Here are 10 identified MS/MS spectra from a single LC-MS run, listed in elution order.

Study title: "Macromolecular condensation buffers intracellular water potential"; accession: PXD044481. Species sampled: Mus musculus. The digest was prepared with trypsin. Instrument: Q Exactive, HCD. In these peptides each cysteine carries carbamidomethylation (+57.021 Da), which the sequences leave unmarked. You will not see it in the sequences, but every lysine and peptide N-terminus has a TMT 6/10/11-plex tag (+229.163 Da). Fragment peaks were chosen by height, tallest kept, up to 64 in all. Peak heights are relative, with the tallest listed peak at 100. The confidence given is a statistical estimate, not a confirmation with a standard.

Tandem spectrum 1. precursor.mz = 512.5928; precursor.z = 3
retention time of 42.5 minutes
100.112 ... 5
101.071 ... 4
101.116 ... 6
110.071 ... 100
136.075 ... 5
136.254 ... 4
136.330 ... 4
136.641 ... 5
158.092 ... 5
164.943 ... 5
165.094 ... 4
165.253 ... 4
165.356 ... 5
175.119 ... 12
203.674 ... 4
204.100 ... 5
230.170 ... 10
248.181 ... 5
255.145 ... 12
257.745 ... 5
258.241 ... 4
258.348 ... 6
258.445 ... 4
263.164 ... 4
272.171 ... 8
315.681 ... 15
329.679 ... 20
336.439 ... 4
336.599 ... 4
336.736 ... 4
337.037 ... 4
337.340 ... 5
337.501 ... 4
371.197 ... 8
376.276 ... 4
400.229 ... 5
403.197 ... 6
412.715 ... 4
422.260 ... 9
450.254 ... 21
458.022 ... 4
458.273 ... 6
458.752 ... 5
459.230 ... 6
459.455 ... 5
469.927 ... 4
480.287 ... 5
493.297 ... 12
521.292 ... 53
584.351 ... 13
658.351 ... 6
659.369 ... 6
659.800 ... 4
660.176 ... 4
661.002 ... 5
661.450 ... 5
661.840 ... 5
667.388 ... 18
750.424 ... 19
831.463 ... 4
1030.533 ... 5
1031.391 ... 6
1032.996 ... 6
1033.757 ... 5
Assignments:
- y1, 175.119
- y2, 272.171
- y3, 400.229
- y5, 584.351
- b2, 450.254
- b3, 521.292
- b4, 658.351
- b4++, 329.679
- b5++, 403.197
- y1-NH3, 158.092
- y2-NH3, 255.145
- y6-CH4SO, 667.388
- a2, 422.260
- a3, 493.297
- Q immonium, 101.071
- H immonium, 110.071
- Y immonium, 136.075
- tag ion, 230.170
Possible sequences:
1) GYAHM(+15.99)M(+15.99)AIQPR (99%)
Formula: C63[13C]4H107N18[15N]O18S2; Protein match: Laminin subunit alpha-5 (Lama5, Q61001); Location: 910-920

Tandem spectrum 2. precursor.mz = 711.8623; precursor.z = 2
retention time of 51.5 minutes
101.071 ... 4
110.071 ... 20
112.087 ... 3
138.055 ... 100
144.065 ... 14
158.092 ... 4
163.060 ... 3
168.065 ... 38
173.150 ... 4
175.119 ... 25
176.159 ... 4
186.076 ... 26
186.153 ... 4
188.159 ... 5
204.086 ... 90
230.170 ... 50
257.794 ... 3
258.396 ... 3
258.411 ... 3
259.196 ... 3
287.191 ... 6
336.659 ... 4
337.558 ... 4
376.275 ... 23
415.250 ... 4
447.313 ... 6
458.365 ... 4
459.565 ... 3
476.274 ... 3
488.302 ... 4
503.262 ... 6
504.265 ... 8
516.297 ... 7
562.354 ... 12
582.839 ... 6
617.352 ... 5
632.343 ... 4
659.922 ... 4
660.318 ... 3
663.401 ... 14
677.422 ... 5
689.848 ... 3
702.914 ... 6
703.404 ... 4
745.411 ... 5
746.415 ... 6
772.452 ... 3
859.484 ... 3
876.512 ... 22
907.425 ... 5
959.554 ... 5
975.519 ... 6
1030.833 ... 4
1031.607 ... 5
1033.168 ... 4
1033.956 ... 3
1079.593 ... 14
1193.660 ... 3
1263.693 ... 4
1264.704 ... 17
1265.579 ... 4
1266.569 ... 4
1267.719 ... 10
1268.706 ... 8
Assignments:
- y1, 175.119
- y8, 907.425
- b1, 287.191
- b2, 415.250
- b3, 516.297
- y1-NH3, 158.092
- a1, 259.196
- a3, 488.302
- Q immonium, 101.071
- R-NH3 immonium, 112.087
- tag ion, 230.170
Possible sequences:
1) GQTPFTGSQDR (90%)
Formula: C57[13C]4H96N17[15N]O21; Protein match: Histone-lysine N-methyltransferase 2D (Kmt2d, Q6PDK2); Location: 2693-2703

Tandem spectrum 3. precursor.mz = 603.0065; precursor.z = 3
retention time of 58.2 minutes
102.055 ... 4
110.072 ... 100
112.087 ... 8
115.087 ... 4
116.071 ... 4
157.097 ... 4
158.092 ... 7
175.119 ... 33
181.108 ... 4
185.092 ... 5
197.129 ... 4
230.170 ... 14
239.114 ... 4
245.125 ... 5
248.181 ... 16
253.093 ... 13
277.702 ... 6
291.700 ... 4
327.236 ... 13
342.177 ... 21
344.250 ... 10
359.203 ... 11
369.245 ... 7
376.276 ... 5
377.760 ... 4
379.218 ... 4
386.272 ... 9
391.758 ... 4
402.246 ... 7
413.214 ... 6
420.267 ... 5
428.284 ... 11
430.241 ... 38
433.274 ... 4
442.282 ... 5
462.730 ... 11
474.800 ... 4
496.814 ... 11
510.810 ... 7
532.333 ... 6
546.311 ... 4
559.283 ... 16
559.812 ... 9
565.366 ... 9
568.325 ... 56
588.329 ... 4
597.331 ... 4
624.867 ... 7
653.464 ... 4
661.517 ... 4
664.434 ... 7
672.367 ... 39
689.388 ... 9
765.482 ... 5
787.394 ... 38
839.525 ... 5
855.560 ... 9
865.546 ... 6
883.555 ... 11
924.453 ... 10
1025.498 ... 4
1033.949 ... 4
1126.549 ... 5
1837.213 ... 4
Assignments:
- y1, 175.119
- y3, 359.203
- y4, 430.241
- y5, 559.283
- y6, 672.367
- y7, 787.394
- y8, 924.453
- y8++, 462.730
- y9, 1025.498
- y10, 1126.549
- b1, 386.272
- b3++, 291.700
- b5++, 391.758
- b6, 883.555
- b6++, 442.282
- b7++, 510.810
- b8++, 568.325
- b9++, 624.867
- b10++, 689.388
- y1-NH3, 158.092
- y2-NH3, 245.125
- y3-NH3, 342.177
- y4-NH3, 413.214
- b3-NH3, 565.366
- b4-NH3, 664.434
- b5-NH3, 765.482
- b6-H2O, 865.546
- b6-H2O++, 433.274
- b8-NH3++, 559.812
- a6, 855.560
- precursor-NH3+++, 597.331
- internal PS-CO, 157.097
- internal PS, 185.092
- internal PV, 197.129
- internal TH, 239.114
- internal HD, 253.093
- E immonium, 102.055
- H immonium, 110.072
- R-NH3 immonium, 112.087
- tag ion, 230.170
Possible sequences:
1) RPVVTTHDLEAPSR (99%)
Formula: C75[13C]4H132N23[15N]O24; Protein match: Microtubule-associated protein 1S (Map1s, Q8C052); Location: 446-459

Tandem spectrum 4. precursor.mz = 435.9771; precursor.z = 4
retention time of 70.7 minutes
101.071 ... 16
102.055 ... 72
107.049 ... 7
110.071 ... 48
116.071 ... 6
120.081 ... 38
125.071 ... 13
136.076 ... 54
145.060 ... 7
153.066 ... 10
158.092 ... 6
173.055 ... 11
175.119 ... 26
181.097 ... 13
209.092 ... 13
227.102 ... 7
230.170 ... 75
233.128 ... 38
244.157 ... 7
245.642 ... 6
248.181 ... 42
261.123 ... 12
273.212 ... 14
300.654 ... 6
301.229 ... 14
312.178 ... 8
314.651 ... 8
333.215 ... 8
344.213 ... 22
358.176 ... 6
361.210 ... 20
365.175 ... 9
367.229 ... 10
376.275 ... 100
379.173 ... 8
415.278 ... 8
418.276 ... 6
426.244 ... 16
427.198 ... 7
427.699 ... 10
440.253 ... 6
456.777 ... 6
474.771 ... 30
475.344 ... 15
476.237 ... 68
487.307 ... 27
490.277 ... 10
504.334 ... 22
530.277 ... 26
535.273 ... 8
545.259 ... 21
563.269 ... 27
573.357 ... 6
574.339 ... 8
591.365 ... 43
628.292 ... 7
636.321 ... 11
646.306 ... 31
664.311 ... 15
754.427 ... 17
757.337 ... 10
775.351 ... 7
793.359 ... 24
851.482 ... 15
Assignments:
- y1, 376.275
- y2, 504.334
- y3, 591.365
- y4, 754.427
- y5, 851.482
- y5++, 426.244
- y6++, 474.771
- b1, 361.210
- b2, 476.237
- b3, 563.269
- b4, 664.311
- b5, 793.359
- y2-NH3, 487.307
- y2-NH3++, 244.157
- y3-H2O, 573.357
- y3-NH3, 574.339
- b3-H2O, 545.259
- b4-H2O, 646.306
- b5-H2O, 775.351
- a1, 333.215
- a3, 535.273
- a4, 636.321
- internal EP-H2O, 209.092
- internal EP, 227.102
- internal PY-CO, 233.128
- internal PY, 261.123
- internal PPY, 358.176
- Q immonium, 101.071
- E immonium, 102.055
- Y immonium, 136.076
- tag ion, 230.170
Possible sequences:
1) MDSTEPPYSQK (99%)
Formula: C70[13C]8H123N15[15N]2O25S; Protein match: Elongation factor 1-alpha 1 (Eef1a1, P10126); Location: 155-165

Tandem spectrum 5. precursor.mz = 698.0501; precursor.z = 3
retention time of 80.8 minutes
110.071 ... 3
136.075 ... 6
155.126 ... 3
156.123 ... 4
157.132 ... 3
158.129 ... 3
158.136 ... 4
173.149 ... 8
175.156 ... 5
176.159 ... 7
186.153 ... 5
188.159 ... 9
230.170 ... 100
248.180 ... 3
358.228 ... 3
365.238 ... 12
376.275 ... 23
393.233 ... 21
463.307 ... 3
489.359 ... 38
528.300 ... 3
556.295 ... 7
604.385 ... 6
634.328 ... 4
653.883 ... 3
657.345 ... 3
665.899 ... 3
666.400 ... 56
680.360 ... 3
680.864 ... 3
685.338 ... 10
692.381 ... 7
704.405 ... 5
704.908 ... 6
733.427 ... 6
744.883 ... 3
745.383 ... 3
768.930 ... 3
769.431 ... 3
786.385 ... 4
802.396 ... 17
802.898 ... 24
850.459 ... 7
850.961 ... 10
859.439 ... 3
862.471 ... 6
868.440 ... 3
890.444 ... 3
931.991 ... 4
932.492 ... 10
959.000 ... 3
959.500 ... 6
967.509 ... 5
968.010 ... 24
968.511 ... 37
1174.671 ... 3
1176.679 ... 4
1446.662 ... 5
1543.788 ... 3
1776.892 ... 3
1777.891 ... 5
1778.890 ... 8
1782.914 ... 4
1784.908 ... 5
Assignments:
- y1, 376.275
- y2, 489.359
- y3, 604.385
- y4, 733.427
- y5, 862.471
- y7++, 653.883
- y8++, 704.405
- y9++, 768.930
- y10++, 850.459
- b1, 393.233
- b2, 556.295
- b3, 685.338
- b4, 786.385
- b7++, 680.360
- b8++, 744.883
- b9++, 802.396
- a1, 365.238
- a2, 528.300
- a3, 657.345
- precursor-NH3+++, 692.381
- Y immonium, 136.075
- tag ion, 230.170
- b7++ iso1, 680.864
- y8++ iso1, 704.908
- b8++ iso1, 745.383
- y9++ iso1, 769.431
- b9++ iso1, 802.898
- y10++ iso1, 850.961
Possible sequences:
1) YYETSKEEDLK (99%)
Formula: C86[13C]12H153N16[15N]3O30; Protein match: Formin-1 (Fmn1, Q05860); Location: 1120-1130

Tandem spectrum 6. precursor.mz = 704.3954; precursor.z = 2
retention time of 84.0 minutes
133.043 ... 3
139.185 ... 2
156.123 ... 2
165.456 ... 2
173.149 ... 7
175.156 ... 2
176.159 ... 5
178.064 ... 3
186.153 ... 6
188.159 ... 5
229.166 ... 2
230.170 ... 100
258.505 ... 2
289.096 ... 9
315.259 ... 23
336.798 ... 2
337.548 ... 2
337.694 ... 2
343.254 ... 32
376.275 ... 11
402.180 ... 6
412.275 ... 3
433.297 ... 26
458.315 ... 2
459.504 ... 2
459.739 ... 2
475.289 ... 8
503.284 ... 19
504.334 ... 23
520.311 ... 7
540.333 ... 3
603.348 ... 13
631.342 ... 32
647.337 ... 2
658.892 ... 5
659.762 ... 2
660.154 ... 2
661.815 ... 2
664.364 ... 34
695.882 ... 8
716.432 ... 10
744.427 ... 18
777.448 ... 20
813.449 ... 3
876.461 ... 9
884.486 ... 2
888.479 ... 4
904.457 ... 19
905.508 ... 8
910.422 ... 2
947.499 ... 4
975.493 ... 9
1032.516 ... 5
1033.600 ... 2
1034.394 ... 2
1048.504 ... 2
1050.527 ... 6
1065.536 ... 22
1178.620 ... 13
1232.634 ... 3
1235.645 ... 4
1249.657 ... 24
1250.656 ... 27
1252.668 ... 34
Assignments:
- y1, 376.275
- y2, 433.297
- y3, 504.334
- y4, 664.364
- y5, 777.448
- y6, 905.508
- y7, 1065.536
- b1, 343.254
- b2, 503.284
- b3, 631.342
- b4, 744.427
- b5, 904.457
- b6, 975.493
- b7, 1032.516
- y4-NH3, 647.337
- y6-NH3, 888.479
- y7-NH3, 1048.504
- a1, 315.259
- a2, 475.289
- a3, 603.348
- a4, 716.432
- a5, 876.461
- a6, 947.499
- precursor-NH3++, 695.882
- internal CQ, 289.096
- internal CQL, 402.180
- C(cam) immonium, 133.043
- tag ion, 230.170
Possible sequences:
1) LCQLCAGK (99%)
Formula: C54[13C]8H108N14[15N]2O16S2

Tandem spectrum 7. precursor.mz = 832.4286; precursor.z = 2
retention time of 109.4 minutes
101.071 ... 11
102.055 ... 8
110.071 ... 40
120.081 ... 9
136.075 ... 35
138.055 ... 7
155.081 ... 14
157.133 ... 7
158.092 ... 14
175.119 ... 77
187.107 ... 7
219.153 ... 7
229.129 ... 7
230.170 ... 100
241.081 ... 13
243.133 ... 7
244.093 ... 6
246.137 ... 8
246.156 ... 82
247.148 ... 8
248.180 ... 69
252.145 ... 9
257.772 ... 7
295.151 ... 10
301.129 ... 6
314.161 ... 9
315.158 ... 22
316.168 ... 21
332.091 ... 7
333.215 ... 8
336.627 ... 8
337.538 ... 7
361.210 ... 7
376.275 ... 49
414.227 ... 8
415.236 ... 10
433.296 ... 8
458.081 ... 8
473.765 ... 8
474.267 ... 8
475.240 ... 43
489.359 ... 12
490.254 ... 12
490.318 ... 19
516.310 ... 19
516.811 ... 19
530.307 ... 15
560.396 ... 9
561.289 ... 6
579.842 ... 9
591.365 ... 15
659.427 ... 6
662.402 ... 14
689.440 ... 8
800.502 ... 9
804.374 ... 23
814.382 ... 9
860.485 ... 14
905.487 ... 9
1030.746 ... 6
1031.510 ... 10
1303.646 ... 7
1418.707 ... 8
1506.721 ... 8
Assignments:
- y1, 175.119
- y2, 246.156
- y4, 474.267
- y8, 860.485
- y12, 1303.646
- b1, 361.210
- b2, 490.254
- b3, 561.289
- b5, 804.374
- b11, 1418.707
- y1-NH3, 158.092
- y2-NH3, 229.129
- a1, 333.215
- Q immonium, 101.071
- E immonium, 102.055
- tag ion, 230.170
Possible sequences:
1) MEAQDLSSVIDAR (99%)
Formula: C66[13C]4H119N18[15N]O25S; Protein match: U3 small nucleolar RNA-associated protein 25 homolog (Utp25, Q8BTT6); Location: 598-610

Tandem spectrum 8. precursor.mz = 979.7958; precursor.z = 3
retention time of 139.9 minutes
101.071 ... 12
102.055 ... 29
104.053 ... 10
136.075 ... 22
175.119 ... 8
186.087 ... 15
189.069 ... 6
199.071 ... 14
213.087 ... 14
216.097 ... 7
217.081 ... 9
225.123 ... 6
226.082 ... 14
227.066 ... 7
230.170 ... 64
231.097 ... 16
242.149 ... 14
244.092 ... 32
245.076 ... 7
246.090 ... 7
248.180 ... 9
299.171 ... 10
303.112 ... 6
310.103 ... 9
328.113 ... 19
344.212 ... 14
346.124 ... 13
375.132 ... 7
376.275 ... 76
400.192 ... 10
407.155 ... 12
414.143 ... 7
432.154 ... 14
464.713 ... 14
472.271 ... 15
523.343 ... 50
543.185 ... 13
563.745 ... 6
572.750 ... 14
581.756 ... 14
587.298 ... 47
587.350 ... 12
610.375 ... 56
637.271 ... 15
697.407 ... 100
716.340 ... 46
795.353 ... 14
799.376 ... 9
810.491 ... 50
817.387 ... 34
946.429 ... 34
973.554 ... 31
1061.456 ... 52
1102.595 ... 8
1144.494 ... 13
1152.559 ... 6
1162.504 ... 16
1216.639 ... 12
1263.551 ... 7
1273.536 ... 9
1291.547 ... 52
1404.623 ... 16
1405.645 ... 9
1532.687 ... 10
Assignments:
- y1, 376.275
- y2, 523.343
- y3, 610.375
- y4, 697.407
- y5, 810.491
- y6, 973.554
- y7, 1102.595
- y8, 1216.639
- b1, 344.212
- b2, 472.271
- b3, 587.298
- b4, 716.340
- b5, 817.387
- b6, 946.429
- b7, 1061.456
- b8, 1162.504
- b9, 1291.547
- b10, 1404.623
- b11, 1532.687
- b5-H2O, 799.376
- b8-H2O, 1144.494
- b9-H2O, 1273.536
- a9, 1263.551
- internal QG, 186.087
- internal GM, 189.069
- internal DT-H2O, 199.071
- internal ET-H2O, 213.087
- internal QD-CO, 216.097
- internal DT, 217.081
- internal DE-H2O, 227.066
- internal ET, 231.097
- internal LQ, 242.149
- internal QD, 244.092
- internal DE, 245.076
- internal MN, 246.090
- internal LQG, 299.171
- internal GMN, 303.112
- internal DET-H2O, 328.113
- internal DET, 346.124
- internal MNE, 375.132
- internal NEY, 407.155
- internal GMNE, 432.154
- Q immonium, 101.071
- E immonium, 102.055
- M immonium, 104.053
- Y immonium, 136.075
- tag ion, 230.170
Possible sequences:
1) NQDETEDTELQGMNEYLSSFK with an M+1 precursor (90%)
Formula: C119[13C]8H196N28[15N]2O47S

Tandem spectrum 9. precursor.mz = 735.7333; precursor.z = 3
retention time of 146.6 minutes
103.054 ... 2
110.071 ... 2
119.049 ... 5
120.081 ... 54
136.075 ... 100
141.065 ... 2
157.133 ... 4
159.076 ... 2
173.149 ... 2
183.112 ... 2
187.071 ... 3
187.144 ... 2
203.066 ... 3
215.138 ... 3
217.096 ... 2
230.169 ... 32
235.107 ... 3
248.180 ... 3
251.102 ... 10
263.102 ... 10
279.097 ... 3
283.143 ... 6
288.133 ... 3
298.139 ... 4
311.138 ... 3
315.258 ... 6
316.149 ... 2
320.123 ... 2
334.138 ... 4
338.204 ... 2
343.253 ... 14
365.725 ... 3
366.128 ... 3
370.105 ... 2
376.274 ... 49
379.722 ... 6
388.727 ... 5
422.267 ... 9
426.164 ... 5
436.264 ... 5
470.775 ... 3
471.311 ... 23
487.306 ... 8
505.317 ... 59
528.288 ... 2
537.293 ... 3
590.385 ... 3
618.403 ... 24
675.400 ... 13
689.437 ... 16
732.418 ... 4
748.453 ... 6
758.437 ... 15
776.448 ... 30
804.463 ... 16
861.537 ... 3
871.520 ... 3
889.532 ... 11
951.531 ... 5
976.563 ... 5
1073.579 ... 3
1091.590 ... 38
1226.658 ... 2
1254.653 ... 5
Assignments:
- y1, 376.274
- y2, 505.317
- y3, 618.403
- y4, 689.437
- y5, 804.463
- y6, 951.531
- b1, 343.253
- b2, 471.311
- b4, 675.400
- b5, 776.448
- b6, 889.532
- b7, 976.563
- b8, 1091.590
- b9, 1254.653
- y2-H2O, 487.306
- b5-H2O, 758.437
- b6-H2O, 871.520
- b8-H2O, 1073.579
- a1, 315.258
- a3, 590.385
- a5, 748.453
- a6, 861.537
- a9, 1226.658
- internal GT-H2O, 141.065
- internal GT, 159.076
- internal DA, 187.071
- internal TL-CO, 187.144
- internal SD, 203.066
- internal TL, 215.138
- internal FD-CO, 235.107
- internal DY-CO, 251.102
- internal FD, 263.102
- internal DY, 279.097
- internal YF-CO, 283.143
- internal LSD-H2O, 298.139
- internal YF, 311.138
- internal LSD, 316.149
- internal FDA, 334.138
- internal SDY, 366.128
- internal DYF, 426.164
- F immonium, 120.081
- Y immonium, 136.075
- tag ion, 230.169
Possible sequences:
1) IQFGTLSDYFDALEK (99%)
Formula: C97[13C]8H159N19[15N]2O30; Protein match: Alpha-mannosidase 2 (Man2a1, P27046); Location: 458-472

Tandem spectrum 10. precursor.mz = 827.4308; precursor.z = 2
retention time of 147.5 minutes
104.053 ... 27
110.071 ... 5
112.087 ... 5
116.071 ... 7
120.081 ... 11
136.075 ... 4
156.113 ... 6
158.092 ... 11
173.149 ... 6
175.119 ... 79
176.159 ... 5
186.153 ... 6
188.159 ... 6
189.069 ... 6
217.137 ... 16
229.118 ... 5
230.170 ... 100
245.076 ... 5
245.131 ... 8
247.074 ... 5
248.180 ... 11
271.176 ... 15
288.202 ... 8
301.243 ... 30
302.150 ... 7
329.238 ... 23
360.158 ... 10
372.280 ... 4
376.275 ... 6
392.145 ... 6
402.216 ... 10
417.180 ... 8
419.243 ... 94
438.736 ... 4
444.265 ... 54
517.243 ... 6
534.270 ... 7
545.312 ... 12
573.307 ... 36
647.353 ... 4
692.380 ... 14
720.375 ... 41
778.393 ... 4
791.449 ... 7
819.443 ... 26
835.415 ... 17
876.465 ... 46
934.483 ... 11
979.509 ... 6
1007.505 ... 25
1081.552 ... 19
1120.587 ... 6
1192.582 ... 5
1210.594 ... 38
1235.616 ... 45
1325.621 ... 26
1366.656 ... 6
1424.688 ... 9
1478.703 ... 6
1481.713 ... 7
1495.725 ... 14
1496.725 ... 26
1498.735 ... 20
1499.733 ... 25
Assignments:
- y1, 175.119
- y2, 288.202
- y3, 419.243
- y4, 534.270
- y5, 647.353
- y6, 778.393
- y7, 835.415
- y8, 934.483
- y9, 1081.552
- y10, 1210.594
- y11, 1325.621
- b1, 329.238
- b2, 444.265
- b3, 573.307
- b4, 720.375
- b5, 819.443
- b6, 876.465
- b7, 1007.505
- b8, 1120.587
- b9, 1235.616
- b10, 1366.656
- y1-NH3, 158.092
- y2-NH3, 271.176
- y3-NH3, 402.216
- y4-NH3, 517.243
- y10-H2O, 1192.582
- a1, 301.243
- a3, 545.312
- a4, 692.380
- a5, 791.449
- a7, 979.509
- internal GM, 189.069
- internal ML-CO, 217.137
- internal LD, 229.118
- internal DE, 245.076
- internal ML, 245.131
- internal DM, 247.074
- internal GML, 302.150
- internal MLD, 360.158
- internal DEF, 392.145
- internal GMLD, 417.180
- M immonium, 104.053
- R-NH3 immonium, 112.087
- F immonium, 120.081
- tag ion, 230.170
Possible sequences:
1) VDEFVGMLDMIR (99%)
Formula: C70[13C]4H121N16[15N]O21S2; Protein match: Biogenesis of lysosome-related organelles complex 1 subunit 4 (Bloc1s4, Q8VED2); Location: 95-106